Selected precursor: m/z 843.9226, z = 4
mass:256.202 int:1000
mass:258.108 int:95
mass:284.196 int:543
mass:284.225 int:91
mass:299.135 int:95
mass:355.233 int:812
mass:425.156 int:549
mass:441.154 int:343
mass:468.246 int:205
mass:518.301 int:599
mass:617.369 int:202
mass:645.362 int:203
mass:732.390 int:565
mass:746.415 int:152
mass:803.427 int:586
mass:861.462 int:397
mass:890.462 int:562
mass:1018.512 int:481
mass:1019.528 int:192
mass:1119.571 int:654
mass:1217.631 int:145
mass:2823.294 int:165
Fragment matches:
a2	256.20
internal QE	258.11
b2	284.20
b3	355.23
b4	518.30
b5	617.37
y6	645.36
y7	732.39
b6	746.42
b7	803.43
y9	890.46
y10	1018.51
y11	1119.57
Best hit: (cam)-LLAYVEGFQEDLNTTFNQLTQSASEQGLAK
ID confidence: 40%
Lower-ranked matches: another sequence or form 60%

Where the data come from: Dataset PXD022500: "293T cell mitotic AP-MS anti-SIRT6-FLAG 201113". Taxon: Homo sapiens. Digestion enzyme: trypsin. MS instrument: Q Exactive HF | fragmentation: HCD.